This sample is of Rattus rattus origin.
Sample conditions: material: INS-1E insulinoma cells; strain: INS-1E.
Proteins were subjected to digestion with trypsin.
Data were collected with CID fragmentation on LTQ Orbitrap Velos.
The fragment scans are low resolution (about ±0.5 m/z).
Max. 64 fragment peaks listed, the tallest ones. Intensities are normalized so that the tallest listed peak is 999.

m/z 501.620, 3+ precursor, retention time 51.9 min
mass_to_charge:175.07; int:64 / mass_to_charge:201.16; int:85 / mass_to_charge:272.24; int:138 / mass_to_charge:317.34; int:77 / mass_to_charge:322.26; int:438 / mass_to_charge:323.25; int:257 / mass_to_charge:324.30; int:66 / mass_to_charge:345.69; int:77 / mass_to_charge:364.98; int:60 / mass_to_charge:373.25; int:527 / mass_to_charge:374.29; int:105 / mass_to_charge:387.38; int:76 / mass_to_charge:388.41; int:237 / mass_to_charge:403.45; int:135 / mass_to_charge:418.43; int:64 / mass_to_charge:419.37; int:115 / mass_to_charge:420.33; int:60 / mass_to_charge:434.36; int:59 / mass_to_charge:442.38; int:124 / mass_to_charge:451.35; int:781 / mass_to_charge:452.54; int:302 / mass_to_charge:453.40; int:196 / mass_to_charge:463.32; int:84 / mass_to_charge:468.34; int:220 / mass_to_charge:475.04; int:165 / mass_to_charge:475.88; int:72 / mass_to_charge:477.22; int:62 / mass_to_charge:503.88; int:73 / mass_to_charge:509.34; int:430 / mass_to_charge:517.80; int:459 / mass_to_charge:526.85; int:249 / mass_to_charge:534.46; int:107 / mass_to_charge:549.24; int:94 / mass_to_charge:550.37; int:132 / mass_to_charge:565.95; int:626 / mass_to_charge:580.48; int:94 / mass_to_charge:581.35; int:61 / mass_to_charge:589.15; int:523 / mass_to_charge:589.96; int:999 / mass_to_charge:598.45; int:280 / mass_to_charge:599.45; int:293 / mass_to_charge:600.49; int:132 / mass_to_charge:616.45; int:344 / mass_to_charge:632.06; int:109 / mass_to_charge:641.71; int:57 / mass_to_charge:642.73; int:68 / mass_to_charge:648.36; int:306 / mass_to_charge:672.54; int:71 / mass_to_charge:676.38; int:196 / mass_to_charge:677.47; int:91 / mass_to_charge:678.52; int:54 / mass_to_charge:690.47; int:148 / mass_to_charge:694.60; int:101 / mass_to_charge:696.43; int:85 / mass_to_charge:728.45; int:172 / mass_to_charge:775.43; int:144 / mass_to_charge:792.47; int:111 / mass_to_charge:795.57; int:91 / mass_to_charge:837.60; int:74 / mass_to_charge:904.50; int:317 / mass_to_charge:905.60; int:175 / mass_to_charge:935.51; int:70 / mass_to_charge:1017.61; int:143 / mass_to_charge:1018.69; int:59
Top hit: [+304.2054]-ANADVEIITPR
Probability correct: 0.90
Lower-ranked matches: none in contention
Mods: an iTRAQ 8-plex tag on the N-terminus
Formula: C58[13C]7H111N18[15N]O21
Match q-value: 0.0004
Protein match: Phospholipid phosphatase-related protein type 4 (Plppr4, Q7TMB7)
Measured neutral mass: 1501.838 Da
Residues the ladder does not order: A1-D4
Peak identities: 175.07 -> y1, 272.24 -> y2, 364.98 -> y6++, 373.25 -> y3, 374.29 -> y3 M+1, 388.41 -> b5++, 468.34 -> y4-H2O, 509.34 -> b7++, 565.95 -> b8++, 599.45 -> y5, 600.49 -> y5 M+1, 616.45 -> b9++, 648.36 -> a4, 676.38 -> b4, 677.47 -> b4 M+1, 728.45 -> y6, 775.43 -> b5, 904.50 -> b6, 905.60 -> b6 M+1, 1017.61 -> b7, 1018.69 -> b7 M+1